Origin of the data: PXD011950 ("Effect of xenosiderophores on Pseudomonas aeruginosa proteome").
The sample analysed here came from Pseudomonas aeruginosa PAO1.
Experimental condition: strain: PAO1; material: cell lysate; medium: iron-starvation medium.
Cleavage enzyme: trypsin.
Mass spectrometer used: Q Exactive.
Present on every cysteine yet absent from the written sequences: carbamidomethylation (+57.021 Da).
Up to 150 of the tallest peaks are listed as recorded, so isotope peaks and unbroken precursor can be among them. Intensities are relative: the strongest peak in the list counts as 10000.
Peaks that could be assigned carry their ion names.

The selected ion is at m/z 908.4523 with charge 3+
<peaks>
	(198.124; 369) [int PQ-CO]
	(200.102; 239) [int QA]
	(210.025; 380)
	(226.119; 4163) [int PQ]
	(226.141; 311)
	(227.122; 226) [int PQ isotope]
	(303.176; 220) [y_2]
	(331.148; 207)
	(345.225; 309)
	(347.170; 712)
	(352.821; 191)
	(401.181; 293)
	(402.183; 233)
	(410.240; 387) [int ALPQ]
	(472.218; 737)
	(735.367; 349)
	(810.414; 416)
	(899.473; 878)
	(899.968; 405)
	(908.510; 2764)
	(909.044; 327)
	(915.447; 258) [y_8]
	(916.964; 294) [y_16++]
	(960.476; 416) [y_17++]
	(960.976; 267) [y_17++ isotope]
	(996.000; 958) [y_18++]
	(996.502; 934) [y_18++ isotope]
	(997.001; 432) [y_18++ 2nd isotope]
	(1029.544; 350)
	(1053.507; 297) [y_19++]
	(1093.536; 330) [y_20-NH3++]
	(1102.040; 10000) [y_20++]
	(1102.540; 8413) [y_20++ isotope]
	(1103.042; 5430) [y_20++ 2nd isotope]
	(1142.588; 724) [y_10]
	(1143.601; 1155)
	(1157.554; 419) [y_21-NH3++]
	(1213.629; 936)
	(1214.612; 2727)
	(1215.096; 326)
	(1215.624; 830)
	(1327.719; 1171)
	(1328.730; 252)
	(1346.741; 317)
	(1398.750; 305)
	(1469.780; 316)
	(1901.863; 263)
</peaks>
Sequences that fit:
1. (pyro)-QALPQPDASLSQQAYRAPGSELEQR	probable
PTMs: cyclisation to pyroglutamate on the N-terminus
Chemical formula: C116H183N35O41
Calculated mass: 2722.3311 Da
Explained intensity: 67%
Backbone bonds with an ion: 8 of 24
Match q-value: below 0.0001
Protein match: Pyoverdine synthetase D (pvdD, Q9I182)